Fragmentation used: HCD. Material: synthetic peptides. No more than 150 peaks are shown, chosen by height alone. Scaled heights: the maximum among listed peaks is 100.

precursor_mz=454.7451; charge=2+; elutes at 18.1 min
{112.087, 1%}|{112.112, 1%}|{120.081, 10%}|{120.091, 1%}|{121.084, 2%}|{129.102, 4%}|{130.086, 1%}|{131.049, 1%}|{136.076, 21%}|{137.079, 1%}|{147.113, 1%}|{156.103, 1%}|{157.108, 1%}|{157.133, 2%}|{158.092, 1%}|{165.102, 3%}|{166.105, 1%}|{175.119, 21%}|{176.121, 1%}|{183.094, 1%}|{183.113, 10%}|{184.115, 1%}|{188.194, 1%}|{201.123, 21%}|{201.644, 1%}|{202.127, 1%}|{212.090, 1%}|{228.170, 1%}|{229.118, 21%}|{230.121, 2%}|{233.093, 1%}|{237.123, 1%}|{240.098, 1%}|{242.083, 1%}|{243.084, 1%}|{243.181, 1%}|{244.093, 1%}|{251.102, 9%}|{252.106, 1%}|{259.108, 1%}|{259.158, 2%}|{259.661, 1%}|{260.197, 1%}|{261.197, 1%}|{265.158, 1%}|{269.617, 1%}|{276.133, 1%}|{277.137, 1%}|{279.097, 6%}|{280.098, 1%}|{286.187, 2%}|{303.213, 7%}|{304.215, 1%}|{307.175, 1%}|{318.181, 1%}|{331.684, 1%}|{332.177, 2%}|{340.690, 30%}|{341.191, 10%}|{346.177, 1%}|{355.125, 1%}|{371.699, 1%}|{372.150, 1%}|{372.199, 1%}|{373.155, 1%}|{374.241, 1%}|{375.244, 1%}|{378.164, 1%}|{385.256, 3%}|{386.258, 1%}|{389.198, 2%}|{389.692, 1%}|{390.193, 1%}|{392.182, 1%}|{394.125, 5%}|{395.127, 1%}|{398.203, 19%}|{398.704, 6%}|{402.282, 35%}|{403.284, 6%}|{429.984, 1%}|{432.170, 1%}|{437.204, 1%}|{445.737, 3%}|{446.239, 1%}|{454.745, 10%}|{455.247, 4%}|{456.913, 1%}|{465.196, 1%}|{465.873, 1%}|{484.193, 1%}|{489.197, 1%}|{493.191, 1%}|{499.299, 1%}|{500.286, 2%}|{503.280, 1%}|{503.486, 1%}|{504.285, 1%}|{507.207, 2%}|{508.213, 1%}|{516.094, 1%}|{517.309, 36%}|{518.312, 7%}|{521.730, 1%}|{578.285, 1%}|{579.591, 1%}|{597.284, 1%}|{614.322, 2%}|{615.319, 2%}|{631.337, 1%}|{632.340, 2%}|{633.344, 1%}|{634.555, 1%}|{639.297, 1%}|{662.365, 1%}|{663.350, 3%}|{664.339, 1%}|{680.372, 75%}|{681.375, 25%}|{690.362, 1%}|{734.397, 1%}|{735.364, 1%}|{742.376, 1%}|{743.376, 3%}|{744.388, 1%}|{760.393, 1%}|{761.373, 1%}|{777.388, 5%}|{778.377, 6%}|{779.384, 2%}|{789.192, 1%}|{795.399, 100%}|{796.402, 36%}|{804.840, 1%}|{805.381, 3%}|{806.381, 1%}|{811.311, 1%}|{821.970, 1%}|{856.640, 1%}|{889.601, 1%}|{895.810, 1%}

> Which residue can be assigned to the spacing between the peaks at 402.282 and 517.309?
A difference of 115.027 is observed; it matches aspartate (D), residue mass 115.027.

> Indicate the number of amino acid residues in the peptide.
7 residues long.

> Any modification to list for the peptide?
No modifications to list.

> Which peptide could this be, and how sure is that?
* IDYDVKR (almost certain)

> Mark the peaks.
795.399	y6
680.372	y5
796.402	y6 M+1
517.309	y4
402.282	y3
340.690	y5²⁺
681.375	y5 M+1
201.123	a2
175.119	y1
229.118	b2
136.076	Imm-Y
398.203	y6²⁺
454.745	precursor²⁺
341.191	y5²⁺ M+1
251.102	int DY-CO
518.312	y4 M+1
303.213	y2
778.377	y6-NH3
398.704	y6²⁺ M+1
279.097	int DY
403.284	y3 M+1
394.125	int DYD
777.388	y6-H2O
455.247	precursor²⁺ M+1
445.737	precursor-H2O²⁺
663.350	y5-NH3
385.256	y3-NH3
259.158	y4²⁺
286.187	y2-NH3
500.286	y4-NH3
332.177	y5-NH3²⁺
779.384	y6-NH3 M+1
230.121	b2 M+1
507.207	b4
389.198	y6-H2O²⁺
446.239	precursor-H2O²⁺ M+1
389.692	y6-NH3²⁺
202.127	a2 M+1
228.170	int VK
662.365	y5-H2O
137.079	Imm-Y M+1
499.299	y4-H2O
395.127	int DYD M+1
386.258	y3-NH3 M+1
176.121	y1 M+1
259.661	y4²⁺ M+1
392.182	b3
493.191	int DYDV
158.092	y1-NH3
489.197	b4-H2O
112.087	Imm-R-NH3
390.193	y6-NH3²⁺ M+1
331.684	y5-H2O²⁺
280.098	int DY M+1
378.164	int YDV
157.108	y1-H2O
508.213	b4 M+1
252.106	int DY-CO M+1
304.215	y2 M+1

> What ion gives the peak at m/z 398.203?
It is y6²⁺ at m/z 398.203: the last 6 residues (DYDVKR), charge 2+.

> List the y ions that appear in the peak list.
y1, y2, y3, y4, y5 and y6.